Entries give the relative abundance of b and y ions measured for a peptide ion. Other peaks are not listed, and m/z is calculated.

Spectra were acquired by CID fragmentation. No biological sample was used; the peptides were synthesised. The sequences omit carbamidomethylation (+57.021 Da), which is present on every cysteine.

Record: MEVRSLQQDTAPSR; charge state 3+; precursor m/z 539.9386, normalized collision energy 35
175.12	30	y1
215.62	20	y4 2+
261.09	410	b2
262.15	70	y2
266.15	20	y5 2+
323.66	20	y6 2+
358.69	40	b6 2+
359.20	999	y3
360.16	230	b3
387.69	190	y7 2+
422.72	579	b7 2+
430.24	629	y4
451.72	260	y8 2+
486.75	420	b8 2+
508.26	40	y9 2+
516.26	120	b4
531.29	769	y5
544.26	100	b9 2+
551.78	30	y10 2+
594.79	500	b10 2+
603.29	50	b5
629.83	220	y11 2+
630.31	380	b11 2+
646.32	619	y6
678.83	110	b12 2+
679.36	879	y12 2+
716.38	340	b6
722.35	20	b13 2+
743.88	719	y13 2+
774.37	480	y7
844.43	460	b7
902.43	30	y8
972.49	40	b8
1087.52	20	b9

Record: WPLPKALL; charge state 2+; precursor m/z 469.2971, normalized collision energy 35
132.10	20	y1
245.19	90	y2
284.14	210	b2
316.22	10	y3
327.73	150	y6 2+
347.21	10	b6 2+
376.26	340	y7 2+
397.22	390	b3
403.75	450	b7 2+
444.32	30	y4
541.37	999	y5
622.37	70	b5
654.45	679	y6
693.41	40	b6
751.51	959	y7
806.49	230	b7

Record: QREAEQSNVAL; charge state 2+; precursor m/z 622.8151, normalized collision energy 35
203.14	50	y2
285.17	30	b2
302.21	20	y3
414.21	10	b3
472.22	210	b8 2+
485.25	60	b4
503.28	40	y5
521.75	999	b9 2+
557.27	849	b10 2+
614.29	360	b5
742.35	90	b6
760.38	20	y7
829.38	40	b7
943.42	70	b8
1042.49	150	b9
1113.53	10	b10

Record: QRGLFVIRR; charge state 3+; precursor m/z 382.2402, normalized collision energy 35
171.60	59	b3 2+
175.12	881	y1
222.66	176	y3 2+
272.19	294	y4 2+
285.17	59	b2
301.67	59	b5 2+
331.22	176	y2
342.19	59	b3
345.72	294	y5 2+
351.21	118	b6 2+
402.27	176	y6 2+
430.78	999	y7 2+
444.30	411	y3
455.27	470	b4
485.80	881	b8 2+
543.37	235	y4
602.34	588	b5
701.41	176	b6
814.49	59	b7

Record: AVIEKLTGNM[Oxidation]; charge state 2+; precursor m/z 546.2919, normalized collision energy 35
166.05	50	y1
171.11	70	b2
280.10	70	y2
284.20	80	b3
337.12	390	y3
406.75	10	b8 2+
413.24	140	b4
438.17	260	y4
461.24	999	y8 2+
463.77	10	b9 2+
510.77	30	y9 2+
654.42	220	b6
679.34	190	y6
755.47	599	b7
808.39	250	y7
812.49	100	b8
921.47	380	y8
926.53	80	b9

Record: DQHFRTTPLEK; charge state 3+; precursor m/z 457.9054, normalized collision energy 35
147.11	42	y1
195.12	11	y3 2+
244.09	84	b2
276.16	42	y2
294.17	21	y5 2+
342.66	95	b5 2+
344.70	21	y6 2+
381.15	126	b3
389.24	32	y3
393.19	95	b6 2+
422.75	305	y7 2+
443.71	368	b7 2+
486.29	179	y4
492.24	74	b8 2+
496.28	431	y8 2+
528.22	42	b4
548.78	126	b9 2+
564.81	999	y9 2+
587.34	74	y5
613.30	326	b10 2+
628.84	137	y10 2+
688.39	63	y6
785.37	21	b6
886.42	42	b7

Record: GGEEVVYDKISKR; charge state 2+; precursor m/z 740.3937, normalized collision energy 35
244.09	40	b3
303.21	20	y2
373.14	110	b4
390.25	150	y3
455.26	40	y7 2+
472.20	160	b5
503.33	150	y4
504.80	90	y8 2+
545.77	20	b10 2+
554.33	260	y9 2+
571.27	130	b6
618.85	220	y10 2+
631.42	719	y5
683.37	40	y11 2+
711.88	40	y12 2+
746.45	160	y6
849.36	120	b8
909.52	999	y7
977.46	30	b9
1008.58	859	y8
1090.54	150	b10
1107.65	150	y9
1177.57	40	b11
1236.69	30	y10
1305.67	130	b12

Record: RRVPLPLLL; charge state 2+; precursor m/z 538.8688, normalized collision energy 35
245.19	110	y2
255.17	30	b4 2+
311.71	70	b5 2+
313.21	40	b2
360.24	230	b6 2+
412.28	50	b3
416.78	749	b7 2+
455.32	190	y4
473.32	999	b8 2+
509.33	10	b4
622.41	140	b5
665.46	50	y6
719.47	20	b6
764.53	40	y7
832.55	90	b7
920.63	20	y8
945.64	10	b8

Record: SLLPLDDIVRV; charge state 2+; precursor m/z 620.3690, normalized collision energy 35
201.12	120	b2
274.19	50	y2
314.21	230	b3
373.26	30	y3
463.77	959	y8 2+
486.34	20	y4
520.31	589	y9 2+
524.34	20	b5
561.83	310	b10 2+
601.37	30	y5
716.39	70	y6
829.48	30	y7
867.48	20	b8
926.53	999	y8
966.55	40	b9
1039.61	60	y9

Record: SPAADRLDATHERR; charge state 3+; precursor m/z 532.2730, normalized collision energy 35
166.11	60	y2 2+
175.12	70	y1
185.09	10	b2
256.13	20	b3
299.65	40	b6 2+
331.22	100	y2
385.21	999	y6 2+
442.19	70	b5
460.26	30	y3
499.26	40	y8 2+
499.75	110	b10 2+
568.28	30	b11 2+
577.31	90	y9 2+
597.32	10	y4
598.29	10	b6
632.80	190	b12 2+
634.83	10	y10 2+
670.34	30	y11 2+
698.37	20	y5
705.86	40	y12 2+
710.85	90	b13 2+
711.38	80	b7
754.39	10	y13 2+
826.41	420	b8
998.49	10	b10
1264.59	40	b12

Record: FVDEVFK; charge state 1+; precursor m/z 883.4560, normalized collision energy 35
247.14	10	b2
294.18	260	y2
362.17	270	b3
393.25	330	y3
491.21	999	b4
522.29	579	y4
590.28	619	b5
637.32	450	y5
736.39	50	y6
737.35	250	b6